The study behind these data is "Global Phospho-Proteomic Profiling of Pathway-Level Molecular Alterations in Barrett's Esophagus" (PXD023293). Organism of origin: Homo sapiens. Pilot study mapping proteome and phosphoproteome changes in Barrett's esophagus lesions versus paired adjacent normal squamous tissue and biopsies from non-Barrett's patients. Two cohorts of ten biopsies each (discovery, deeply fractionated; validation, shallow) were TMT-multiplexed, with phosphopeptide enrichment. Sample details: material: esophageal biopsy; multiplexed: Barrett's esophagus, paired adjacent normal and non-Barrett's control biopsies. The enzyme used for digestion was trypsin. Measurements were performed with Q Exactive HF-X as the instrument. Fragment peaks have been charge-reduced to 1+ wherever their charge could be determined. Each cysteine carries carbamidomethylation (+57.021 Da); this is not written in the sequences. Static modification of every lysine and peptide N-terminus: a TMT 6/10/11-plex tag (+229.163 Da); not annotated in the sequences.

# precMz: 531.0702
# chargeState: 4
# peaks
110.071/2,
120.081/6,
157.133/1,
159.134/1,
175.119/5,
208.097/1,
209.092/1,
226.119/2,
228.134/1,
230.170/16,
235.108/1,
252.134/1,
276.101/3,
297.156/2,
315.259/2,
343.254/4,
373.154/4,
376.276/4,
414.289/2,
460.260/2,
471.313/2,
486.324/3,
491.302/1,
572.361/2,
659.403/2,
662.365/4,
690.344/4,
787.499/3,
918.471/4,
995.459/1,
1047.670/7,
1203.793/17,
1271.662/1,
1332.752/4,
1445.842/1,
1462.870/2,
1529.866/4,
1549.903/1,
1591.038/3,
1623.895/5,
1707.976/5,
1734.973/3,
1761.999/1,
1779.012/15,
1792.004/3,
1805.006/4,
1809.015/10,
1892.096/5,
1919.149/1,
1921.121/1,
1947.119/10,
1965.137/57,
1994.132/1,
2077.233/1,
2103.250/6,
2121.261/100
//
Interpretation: LAGTSGSDKGLSGKR
How sure: confident
Modified residues: only the fixed ones | Calculated mass: 2120.2522 Da | Error: -0.2 ppm | Measured neutral mass: 2120.252 Da
Interpreted peaks:
175.119  y1
230.170  whole tag
315.259  a1
343.254  b1
414.289  b2
471.313  b3
572.361  b4
918.471  b8
1203.793  y7
1332.752  b10
1445.842  b11
1462.870  y10
1549.903  y11
1707.976  y13
1761.999  y14-NH3
1779.012  y14
2121.261  prec